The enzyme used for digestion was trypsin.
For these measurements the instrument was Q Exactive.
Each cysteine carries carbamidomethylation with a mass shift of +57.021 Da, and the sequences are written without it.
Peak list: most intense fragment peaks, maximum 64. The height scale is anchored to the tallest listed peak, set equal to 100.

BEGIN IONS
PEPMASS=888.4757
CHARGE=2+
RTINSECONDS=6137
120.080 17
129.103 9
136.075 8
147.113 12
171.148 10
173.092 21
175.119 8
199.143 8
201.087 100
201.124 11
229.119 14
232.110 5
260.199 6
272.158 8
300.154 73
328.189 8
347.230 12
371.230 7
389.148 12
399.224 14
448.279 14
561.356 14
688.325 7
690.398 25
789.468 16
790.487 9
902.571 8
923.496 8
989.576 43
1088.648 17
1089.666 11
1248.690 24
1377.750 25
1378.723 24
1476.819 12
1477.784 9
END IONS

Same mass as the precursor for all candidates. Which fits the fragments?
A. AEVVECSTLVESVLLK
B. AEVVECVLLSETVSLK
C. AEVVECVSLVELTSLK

C.

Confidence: 0.99
Interpreted peaks:
201.087  b2
300.154  b3
989.576  y9
1377.750  y12
690.398  y6
1248.690  y11
173.092  a2
1088.648  y10
789.468  y7
229.119  int. EV
561.356  y5
399.224  b4
448.279  y4
389.148  int. VEC
1476.819  y13
147.113  y1
347.230  y3
201.124  int. SL
171.148  int. VV-CO
129.103  y1-H2O
902.571  y8
199.143  int. VV
272.158  a3
328.189  int. EVV
371.230  a4
260.199  y2